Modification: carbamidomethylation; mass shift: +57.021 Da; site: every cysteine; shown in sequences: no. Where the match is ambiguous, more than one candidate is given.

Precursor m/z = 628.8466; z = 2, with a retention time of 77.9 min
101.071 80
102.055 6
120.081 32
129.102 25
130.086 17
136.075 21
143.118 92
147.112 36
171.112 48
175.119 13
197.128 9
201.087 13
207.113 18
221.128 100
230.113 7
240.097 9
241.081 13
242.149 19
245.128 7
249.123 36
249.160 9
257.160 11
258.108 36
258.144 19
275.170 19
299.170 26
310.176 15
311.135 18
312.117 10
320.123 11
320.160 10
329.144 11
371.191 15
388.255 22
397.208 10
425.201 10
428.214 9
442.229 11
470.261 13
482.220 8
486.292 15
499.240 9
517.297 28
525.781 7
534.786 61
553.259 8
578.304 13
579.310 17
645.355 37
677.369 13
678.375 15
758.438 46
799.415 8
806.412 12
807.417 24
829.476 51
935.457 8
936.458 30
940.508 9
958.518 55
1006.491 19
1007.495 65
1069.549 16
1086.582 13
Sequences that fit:
1. GLQEALQELQK: high, 99%
Calculated mass: 1255.6772 Da
Peak identities: 101.07 -> imm. Q, 102.06 -> imm. E, 129.10 -> y1-H2O, 130.09 -> y1-NH3, 143.12 -> a2, 147.11 -> y1, 171.11 -> b2, 201.09 -> internal EA, 230.11 -> internal QE-CO, 240.10 -> internal QE-H2O, 242.15 -> internal LQ, 257.16 -> y2-H2O, 258.11 -> internal QE, 258.14 -> y2-NH3, 275.17 -> y2, 299.17 -> b3, 311.14 -> internal QEA-H2O, 329.14 -> internal QEA, 371.19 -> internal LQE, 388.26 -> y3, 428.21 -> b4, 442.23 -> internal LQEA, 482.22 -> b5-NH3, 517.30 -> y4, 534.79 -> y9-H2O²⁺, 645.36 -> y5, 758.44 -> y6, 829.48 -> y7, 940.51 -> y8-H2O, 958.52 -> y8, 1069.55 -> y9-NH3, 1086.58 -> y9

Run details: The specimen is from Marchantia polymorpha. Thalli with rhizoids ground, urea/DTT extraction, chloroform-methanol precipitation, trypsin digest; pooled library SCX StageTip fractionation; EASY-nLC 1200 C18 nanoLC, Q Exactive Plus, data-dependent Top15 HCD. Sample details: run type: fraction series; material: thallus with rhizoids; pooled conditions: Tak-1, Tak-2, Mpfer-1, Mpmri-1; extract: strong cation exchange fractionation; fraction: SCX fraction 6. Proteolysis was carried out with trypsin. Instrument: Q Exactive Plus; fragmentation: HCD.